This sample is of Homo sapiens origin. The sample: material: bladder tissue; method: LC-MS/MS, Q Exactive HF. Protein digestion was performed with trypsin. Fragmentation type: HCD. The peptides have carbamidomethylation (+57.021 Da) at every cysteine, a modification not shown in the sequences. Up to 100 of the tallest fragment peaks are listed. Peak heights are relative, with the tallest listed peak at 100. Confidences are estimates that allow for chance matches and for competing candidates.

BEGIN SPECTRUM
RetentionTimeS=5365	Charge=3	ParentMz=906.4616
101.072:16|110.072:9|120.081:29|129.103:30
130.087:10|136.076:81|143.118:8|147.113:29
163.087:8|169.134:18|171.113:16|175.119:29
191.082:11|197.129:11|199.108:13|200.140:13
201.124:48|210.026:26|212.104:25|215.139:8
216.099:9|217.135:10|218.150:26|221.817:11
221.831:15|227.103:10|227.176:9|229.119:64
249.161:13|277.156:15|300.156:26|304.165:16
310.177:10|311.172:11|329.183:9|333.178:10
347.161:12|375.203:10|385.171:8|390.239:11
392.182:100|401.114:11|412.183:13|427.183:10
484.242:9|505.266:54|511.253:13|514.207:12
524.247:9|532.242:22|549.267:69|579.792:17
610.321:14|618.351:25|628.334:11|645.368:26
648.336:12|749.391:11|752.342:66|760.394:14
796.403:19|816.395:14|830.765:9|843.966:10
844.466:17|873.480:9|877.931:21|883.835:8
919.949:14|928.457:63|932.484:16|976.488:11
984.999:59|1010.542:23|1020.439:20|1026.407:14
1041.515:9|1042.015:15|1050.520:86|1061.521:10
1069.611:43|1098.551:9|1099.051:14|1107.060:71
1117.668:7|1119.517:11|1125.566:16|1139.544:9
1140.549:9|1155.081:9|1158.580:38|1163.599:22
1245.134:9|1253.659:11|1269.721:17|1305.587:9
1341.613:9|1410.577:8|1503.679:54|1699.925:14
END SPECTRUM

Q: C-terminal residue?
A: Residue: arginine (R).

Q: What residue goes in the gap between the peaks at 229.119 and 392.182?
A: The spacing of 163.063 matches tyrosine (Y), whose residue mass is 163.063.

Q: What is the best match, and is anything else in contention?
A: DLYLLMLTYSNHKDHLDAASLQR, 0.99

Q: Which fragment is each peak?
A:
* 101.072 = imm. Q
* 110.072 = imm. H
* 136.076 = imm. Y
* 175.119 = y(1)
* 197.129 = int. LT-H2O
* 201.124 = a(2)
* 215.139 = int. LT
* 227.176 = int. LL
* 229.119 = b(2)
* 249.161 = int. LY-CO
* 277.156 = int. LY
* 300.156 = int. LDA
* 311.172 = int. SLQ-H2O
* 329.183 = int. SLQ
* 390.239 = int. LYL
* 392.182 = b(3)
* 505.266 = b(4)
* 618.351 = b(5)
* 645.368 = y(6)
* 749.391 = b(6)
* 760.394 = y(7)
* 796.403 = y(14) 2+
* 844.466 = b(7)-H2O
* 873.480 = y(8)
* 877.931 = y(15) 2+
* 919.949 = y(16)-NH3 2+
* 928.457 = y(16) 2+
* 976.488 = y(17)-NH3 2+
* 984.999 = y(17) 2+
* 1010.542 = y(9)
* 1041.515 = y(18)-H2O 2+
* 1042.015 = y(18)-NH3 2+
* 1050.520 = y(18) 2+
* 1098.551 = y(19)-NH3 2+
* 1099.051 = b(19)-H2O 2+
* 1107.060 = y(19) 2+
* 1125.566 = y(10)
* 1155.081 = y(20)-NH3 2+
* 1163.599 = y(20) 2+
* 1245.134 = y(21) 2+
* 1253.659 = y(11)

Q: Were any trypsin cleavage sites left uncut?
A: The count is 1, after K13.

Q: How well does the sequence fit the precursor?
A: The computed m/z is 906.4620; the error is therefore -0.5 ppm.